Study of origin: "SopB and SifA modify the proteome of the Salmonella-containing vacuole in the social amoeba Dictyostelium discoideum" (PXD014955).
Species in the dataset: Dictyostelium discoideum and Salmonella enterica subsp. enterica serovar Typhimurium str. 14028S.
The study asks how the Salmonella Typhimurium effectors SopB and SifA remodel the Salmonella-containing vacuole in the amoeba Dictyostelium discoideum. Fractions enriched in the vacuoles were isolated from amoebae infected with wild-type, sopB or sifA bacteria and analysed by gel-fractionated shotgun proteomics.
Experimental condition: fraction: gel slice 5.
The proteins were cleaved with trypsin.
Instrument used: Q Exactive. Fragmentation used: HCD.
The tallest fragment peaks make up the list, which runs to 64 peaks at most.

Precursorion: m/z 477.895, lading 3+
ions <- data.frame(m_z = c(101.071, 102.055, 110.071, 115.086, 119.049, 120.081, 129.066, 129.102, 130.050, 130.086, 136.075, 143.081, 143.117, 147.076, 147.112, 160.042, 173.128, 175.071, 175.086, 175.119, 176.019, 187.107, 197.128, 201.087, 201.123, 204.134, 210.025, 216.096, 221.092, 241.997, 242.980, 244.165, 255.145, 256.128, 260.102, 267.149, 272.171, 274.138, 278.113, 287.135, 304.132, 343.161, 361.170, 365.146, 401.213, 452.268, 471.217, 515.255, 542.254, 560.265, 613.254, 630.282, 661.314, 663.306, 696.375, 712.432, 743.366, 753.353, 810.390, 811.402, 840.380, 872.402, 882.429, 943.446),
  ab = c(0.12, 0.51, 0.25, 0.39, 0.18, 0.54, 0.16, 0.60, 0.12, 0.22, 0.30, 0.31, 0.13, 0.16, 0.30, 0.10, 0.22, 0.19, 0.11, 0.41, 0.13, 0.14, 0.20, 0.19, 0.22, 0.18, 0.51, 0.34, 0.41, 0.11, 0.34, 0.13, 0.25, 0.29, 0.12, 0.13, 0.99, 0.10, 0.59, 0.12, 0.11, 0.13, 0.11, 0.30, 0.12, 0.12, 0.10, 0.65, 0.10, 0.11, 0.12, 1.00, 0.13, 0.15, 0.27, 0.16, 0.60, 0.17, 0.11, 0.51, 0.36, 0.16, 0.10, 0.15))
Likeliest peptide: SSVSQAEIDNEPR (very high)
Elemental formula: C57H94N18O25
Calculated mass: 1430.6638 Da
Matched intensity: 39%
Backbone bonds with an ion: 11 of 12
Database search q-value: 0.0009
From protein: Glutamate dehydrogenase, mitochondrial (gluD, Q54KB7)
Cleavage: one end was not made by the enzyme
Order not fixed by the main ion series: none
Ions assigned:
m/z 101.071: imm. Q
m/z 102.055: imm. E
m/z 147.076: a2
m/z 175.071: b2
m/z 175.119: y1
m/z 255.145: y2-NH3
m/z 256.128: b3-H2O
m/z 272.171: y2
m/z 274.138: b3
m/z 287.135: int. SQA
m/z 343.161: b4-H2O
m/z 361.170: b4
m/z 401.213: y3
m/z 471.217: b5-H2O
m/z 515.255: y4
m/z 542.254: b6-H2O
m/z 560.265: b6
m/z 613.254: y5-NH3
m/z 630.282: y5
m/z 743.366: y6
m/z 872.402: y7
m/z 943.446: y8